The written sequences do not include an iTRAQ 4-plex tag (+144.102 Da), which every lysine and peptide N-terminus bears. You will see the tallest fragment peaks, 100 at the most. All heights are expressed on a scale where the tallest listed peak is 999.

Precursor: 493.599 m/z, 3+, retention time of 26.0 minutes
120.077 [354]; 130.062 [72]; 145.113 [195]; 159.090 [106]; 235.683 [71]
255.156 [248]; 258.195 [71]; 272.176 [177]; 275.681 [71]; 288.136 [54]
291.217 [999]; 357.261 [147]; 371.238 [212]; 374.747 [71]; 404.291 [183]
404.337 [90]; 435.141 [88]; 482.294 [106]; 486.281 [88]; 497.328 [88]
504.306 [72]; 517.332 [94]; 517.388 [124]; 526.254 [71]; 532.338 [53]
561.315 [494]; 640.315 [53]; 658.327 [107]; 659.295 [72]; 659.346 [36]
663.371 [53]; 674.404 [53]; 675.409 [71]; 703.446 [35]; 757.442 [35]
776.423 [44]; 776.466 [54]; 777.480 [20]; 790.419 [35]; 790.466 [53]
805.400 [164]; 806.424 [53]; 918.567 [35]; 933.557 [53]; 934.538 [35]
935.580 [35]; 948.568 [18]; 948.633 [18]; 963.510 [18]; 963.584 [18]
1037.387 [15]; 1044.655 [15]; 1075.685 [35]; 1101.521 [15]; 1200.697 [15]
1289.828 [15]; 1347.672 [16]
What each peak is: y(2) at 272.18 | y(3) at 371.24 | y(4) at 486.28 | y(6) at 658.33 | y(7) at 805.40 | b(1) at 258.20 | b(2) at 357.26 | b(3) at 504.31 | b(4) at 561.32 | b(5) at 674.40 | y(2)-NH3 at 255.16 | y(6)-H2O at 640.32 | b(4)-CH4SO at 497.33 | cleaved tag at 145.11
First choice: IVM[Oxidation]GLFGDDVPR - confident
Mods: oxidation on M3 | Protein: Peptidyl-prolyl cis-trans isomerase (COLO4_23102, A0A1R3IIA5) | Taxon: Corchorus olitorius | Residues whose order the peaks leave open: G7-D8, P11-R12

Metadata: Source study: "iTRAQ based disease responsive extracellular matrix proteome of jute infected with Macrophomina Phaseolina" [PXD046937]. Origin (species): Corchorus olitorius. The study asks how the extracellular matrix (cell wall) proteome of jute seedlings changes over time after infection with the stem rot fungus Macrophomina phaseolina. An uninfected control and samples taken at 24, 48 and 96 hours post infection were labelled with iTRAQ 4-plex, pooled, split by SCX into eight fractions and analysed by LC-MS/MS, with four biological replicates described. Sample conditions: run type: fraction series; material: seedling extracellular matrix; extract: CaCl2-extracted cell wall proteins; itraq mix: uninfected control (114), Macrophomina phaseolina infected 24 h (115), 48 h (116), 96 h (117); fraction: SCX fraction 6. Digest: trypsin. Recorded on TripleTOF 6600.